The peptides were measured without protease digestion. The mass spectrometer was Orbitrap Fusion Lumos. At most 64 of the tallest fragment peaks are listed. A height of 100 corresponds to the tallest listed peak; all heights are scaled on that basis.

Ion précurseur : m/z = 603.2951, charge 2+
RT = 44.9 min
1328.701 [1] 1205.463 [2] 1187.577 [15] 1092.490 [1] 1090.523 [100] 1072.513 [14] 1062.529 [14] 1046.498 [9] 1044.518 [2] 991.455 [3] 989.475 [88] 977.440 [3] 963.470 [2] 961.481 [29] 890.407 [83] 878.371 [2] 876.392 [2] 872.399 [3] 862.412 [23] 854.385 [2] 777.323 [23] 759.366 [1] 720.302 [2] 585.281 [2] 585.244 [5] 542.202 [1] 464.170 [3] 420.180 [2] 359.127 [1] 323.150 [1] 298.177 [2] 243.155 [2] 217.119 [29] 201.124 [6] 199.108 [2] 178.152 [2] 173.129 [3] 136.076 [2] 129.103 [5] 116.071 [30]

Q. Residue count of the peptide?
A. A total of 11 residues.

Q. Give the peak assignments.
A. 116.07 y1 | 217.12 y2 | 720.30 b6 | 777.32 b7 | 890.41 b8 | 989.48 b9 | 1090.52 b10 | 199.11 y2-H2O | 298.18 y3-H2O | 872.40 b8-H2O | 1072.51 b10-H2O | 862.41 a8 | 961.48 a9 | 1062.53 a10 | 173.13 internal-VT-CO | 201.12 internal-VT

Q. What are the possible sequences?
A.
1) MERDSTGIVTP, 99%

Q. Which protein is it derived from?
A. Ankyrin repeat domain-containing protein 17 (ANKRD17, O75179), residues 2500 to 2510.

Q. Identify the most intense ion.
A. Ion b10 is the peak at m/z 1090.523: the first 10 residues (MERDSTGIVT), charge 1+.

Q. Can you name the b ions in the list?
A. b6, b7, b8, b9 and b10.